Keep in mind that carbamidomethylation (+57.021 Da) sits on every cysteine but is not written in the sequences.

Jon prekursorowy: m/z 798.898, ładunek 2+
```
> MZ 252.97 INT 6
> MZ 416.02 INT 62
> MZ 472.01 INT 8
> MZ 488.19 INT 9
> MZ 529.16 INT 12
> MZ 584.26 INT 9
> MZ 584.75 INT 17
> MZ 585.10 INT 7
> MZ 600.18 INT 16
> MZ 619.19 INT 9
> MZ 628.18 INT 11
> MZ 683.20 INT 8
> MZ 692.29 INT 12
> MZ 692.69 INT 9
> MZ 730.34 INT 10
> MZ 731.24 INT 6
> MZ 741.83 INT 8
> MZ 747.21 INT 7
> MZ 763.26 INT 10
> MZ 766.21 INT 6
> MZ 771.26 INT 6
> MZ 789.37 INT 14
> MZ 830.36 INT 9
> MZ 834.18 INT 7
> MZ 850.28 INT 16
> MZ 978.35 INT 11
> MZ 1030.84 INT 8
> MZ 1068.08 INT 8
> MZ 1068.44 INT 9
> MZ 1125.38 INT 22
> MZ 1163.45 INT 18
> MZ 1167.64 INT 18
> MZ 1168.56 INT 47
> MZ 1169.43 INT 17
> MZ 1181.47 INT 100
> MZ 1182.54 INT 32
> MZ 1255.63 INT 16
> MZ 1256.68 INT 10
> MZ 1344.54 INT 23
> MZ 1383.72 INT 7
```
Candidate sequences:
1. GLAMVFQSYALYPH, 0.75
2. GIAMVFQSYALYPH, 0.20
Measured neutral mass: 1595.781 Da
Fragment matches (top candidate): 252.97: y2, 416.02: y3, 472.01: b5, 529.16: y4, 600.18: y5, 619.19: b6, 730.34: b7-NH3, 747.21: b7, 763.26: y6, 834.18: b8, 850.28: y7, 978.35: y8, 1068.44: b10, 1125.38: y9, 1163.45: b11-H2O, 1181.47: b11, 1182.54: b11 M+1, 1344.54: b12

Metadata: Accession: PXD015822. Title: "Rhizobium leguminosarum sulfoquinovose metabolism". Sample species: Rhizobium cf. leguminosarum. Conditions of this sample: material: whole cell lysate; treatment: sulfoquinovose. The protease used was trypsin. The instrument was LTQ Orbitrap Elite, and the fragmentation method was CID. Expect fragment mass errors of up to 0.5 m/z.